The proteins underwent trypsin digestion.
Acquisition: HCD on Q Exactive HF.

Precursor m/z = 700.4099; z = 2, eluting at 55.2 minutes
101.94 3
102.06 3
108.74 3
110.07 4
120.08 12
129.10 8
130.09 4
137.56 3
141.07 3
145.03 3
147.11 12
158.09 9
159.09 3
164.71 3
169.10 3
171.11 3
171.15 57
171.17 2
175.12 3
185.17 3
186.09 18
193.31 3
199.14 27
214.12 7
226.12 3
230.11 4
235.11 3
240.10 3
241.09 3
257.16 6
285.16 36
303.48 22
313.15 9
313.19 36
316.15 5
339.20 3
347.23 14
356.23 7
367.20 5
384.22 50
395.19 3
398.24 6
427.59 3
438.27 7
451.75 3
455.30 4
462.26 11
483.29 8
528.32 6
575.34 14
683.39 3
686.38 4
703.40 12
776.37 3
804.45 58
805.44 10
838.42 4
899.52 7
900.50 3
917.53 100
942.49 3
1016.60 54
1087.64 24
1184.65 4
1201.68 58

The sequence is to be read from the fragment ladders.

Precursor record: m/z 700.4099 | charge 2+ | neutral mass 1398.805 Da.

Series: y; read from: C-terminus; start: water plus a proton (19.018):
y1 147.11: +128.09 = K
y3 347.23: +200.12 = a mass that would fit L/I + S, or T + V
y4 462.26: +115.03 = D
y5 575.34: +113.08 = L/I
y6 703.40: +128.06 = Q
y7 804.45: +101.05 = T
y8 917.53: +113.08 = L/I
y9 1016.60: +99.07 = V
y10 1087.64: +71.04 = A
y11 1201.68: +114.04 = N
Mass difference, last y ion to MH+: 198.13 = maybe V + V

b series (read from the N-terminus; start 1.007, a proton):
b2 199.14: +198.13 = maybe V + V
b3 313.19: +114.05 = N
b4 384.22: +71.03 = A
b5 483.29: +99.07 = V

Sequence with mass gaps: [198.13]NAVLTQLD[200.12]K. L stands for leucine or isoleucine, which have the same mass.

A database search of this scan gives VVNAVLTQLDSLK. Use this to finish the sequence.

198.13: VV, 198.137 by calculation
200.12: SL, 200.116 by calculation
The whole peptide comes to 1398.808 Da, against 1398.805 measured.

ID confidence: 99%
Fragment annotation:
m/z 917.53: y8
m/z 1201.68: y11
m/z 804.45: y7
m/z 171.15: a2
m/z 1016.60: y9
m/z 384.22: b4
m/z 285.16: VNA internal
m/z 313.19: b3
m/z 199.14: b2
m/z 1087.64: y10
m/z 186.09: NA internal
m/z 575.34: y5
m/z 347.23: y3
m/z 147.11: y1
m/z 703.40: y6
m/z 462.26: y4
m/z 158.09: NA-CO internal
m/z 129.10: y1-H2O
m/z 483.29: b5
m/z 899.52: y8-H2O
m/z 356.23: a4
m/z 214.12: VN internal
m/z 398.24: NAVL internal
m/z 316.15: LDS internal
m/z 367.20: b4-NH3
m/z 130.09: y1-NH3
m/z 1184.65: y11-NH3
m/z 455.30: a5
m/z 686.38: y6-NH3
m/z 230.11: TQ internal
m/z 900.50: y8-NH3
m/z 171.11: AV internal